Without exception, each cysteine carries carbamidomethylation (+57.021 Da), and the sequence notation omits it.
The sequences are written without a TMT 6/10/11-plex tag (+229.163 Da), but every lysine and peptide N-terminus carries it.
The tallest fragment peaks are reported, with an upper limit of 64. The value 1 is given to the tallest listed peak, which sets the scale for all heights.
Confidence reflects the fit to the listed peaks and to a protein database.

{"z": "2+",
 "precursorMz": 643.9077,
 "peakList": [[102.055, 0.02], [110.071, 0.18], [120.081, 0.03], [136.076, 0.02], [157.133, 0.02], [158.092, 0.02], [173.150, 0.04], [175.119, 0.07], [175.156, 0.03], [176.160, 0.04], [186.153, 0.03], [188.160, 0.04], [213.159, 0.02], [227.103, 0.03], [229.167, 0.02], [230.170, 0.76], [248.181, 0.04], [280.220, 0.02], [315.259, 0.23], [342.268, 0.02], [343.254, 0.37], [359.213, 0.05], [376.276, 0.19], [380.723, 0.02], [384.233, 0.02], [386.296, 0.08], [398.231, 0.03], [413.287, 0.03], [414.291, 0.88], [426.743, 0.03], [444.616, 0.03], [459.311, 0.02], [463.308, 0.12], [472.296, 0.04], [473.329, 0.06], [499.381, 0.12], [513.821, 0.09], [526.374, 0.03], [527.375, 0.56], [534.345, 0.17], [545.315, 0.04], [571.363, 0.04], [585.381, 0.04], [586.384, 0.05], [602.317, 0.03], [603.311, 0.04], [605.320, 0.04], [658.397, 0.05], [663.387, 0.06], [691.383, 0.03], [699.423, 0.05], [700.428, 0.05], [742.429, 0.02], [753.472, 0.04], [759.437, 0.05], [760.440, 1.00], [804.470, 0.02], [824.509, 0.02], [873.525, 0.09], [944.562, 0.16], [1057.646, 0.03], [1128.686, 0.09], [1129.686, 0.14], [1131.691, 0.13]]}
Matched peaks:
376.276 y_1 +K
463.308 y_2 +S
534.345 y_3 +A
663.387 y_4 +E
760.440 y_5 +P
380.723 y_5++
873.525 y_6 +I
944.562 y_7 +A
343.254 b_1 +I
414.291 b_2 +A
527.375 b_3 +I
753.472 b_5 +PE
824.509 b_6 +A
742.429 y_5-H2O
315.259 a_1
386.296 a_2
499.381 a_3
227.103 int. PE
102.055 imm(E)
230.170 cleaved tag
Match: IAIPEASK, probability 99%
Mods: only the fixed ones | Molecular formula: C53[13C]8H105N11[15N]2O16 | Theoretical neutral mass: 1285.8011 Da | Mass error: -0.2 ppm | Cleavages seen: 7 of 7 | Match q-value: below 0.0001

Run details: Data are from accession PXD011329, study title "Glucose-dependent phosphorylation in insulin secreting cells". The sample analysed here came from Rattus norvegicus. Experimental condition: strain: INS-1E; material: cell lysate; medium: Krebs-Ringer bicarbonate HEPES buffer; multiplexed conditions: high glucose 16.7 mM and low glucose 2.5 mM at 5, 30 and 60 min. Protease: trypsin. The spectra were recorded on LTQ Orbitrap Elite.